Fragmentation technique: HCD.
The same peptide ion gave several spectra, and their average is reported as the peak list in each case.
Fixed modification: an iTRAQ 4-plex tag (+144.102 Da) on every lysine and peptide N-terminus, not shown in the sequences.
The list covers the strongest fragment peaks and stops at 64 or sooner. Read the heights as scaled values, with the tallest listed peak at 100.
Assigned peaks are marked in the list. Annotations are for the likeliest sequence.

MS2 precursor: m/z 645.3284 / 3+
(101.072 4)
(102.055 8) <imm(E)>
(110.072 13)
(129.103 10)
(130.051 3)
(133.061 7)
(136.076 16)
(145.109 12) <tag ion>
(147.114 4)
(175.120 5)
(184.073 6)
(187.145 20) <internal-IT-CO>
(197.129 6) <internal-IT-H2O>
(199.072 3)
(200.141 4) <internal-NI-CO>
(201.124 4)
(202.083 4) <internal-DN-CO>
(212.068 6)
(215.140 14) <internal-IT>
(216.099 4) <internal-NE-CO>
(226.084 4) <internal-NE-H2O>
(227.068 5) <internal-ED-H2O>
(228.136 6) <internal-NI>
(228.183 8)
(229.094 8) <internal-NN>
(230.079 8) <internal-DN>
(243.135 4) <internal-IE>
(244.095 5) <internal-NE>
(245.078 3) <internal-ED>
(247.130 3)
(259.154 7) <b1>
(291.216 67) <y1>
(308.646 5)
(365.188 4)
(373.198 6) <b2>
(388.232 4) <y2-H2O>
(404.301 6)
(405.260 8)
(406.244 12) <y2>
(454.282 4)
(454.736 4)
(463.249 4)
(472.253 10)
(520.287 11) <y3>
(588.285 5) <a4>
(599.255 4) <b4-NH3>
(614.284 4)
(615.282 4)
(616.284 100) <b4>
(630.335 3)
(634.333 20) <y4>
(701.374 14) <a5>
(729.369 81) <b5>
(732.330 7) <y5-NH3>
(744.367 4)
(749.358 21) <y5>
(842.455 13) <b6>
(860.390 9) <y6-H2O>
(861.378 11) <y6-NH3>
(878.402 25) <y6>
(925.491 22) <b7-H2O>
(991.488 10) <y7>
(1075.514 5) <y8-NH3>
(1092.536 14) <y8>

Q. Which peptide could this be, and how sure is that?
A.
#1 NNENIITIEDNNDK	confident, 99%

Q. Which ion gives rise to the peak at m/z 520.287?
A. mz=520.287; ion=y3; description=the last 3 residues (NDK), charge 1+

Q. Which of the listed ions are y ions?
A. y1, y2, y3, y4, y5, y6, y7 and y8.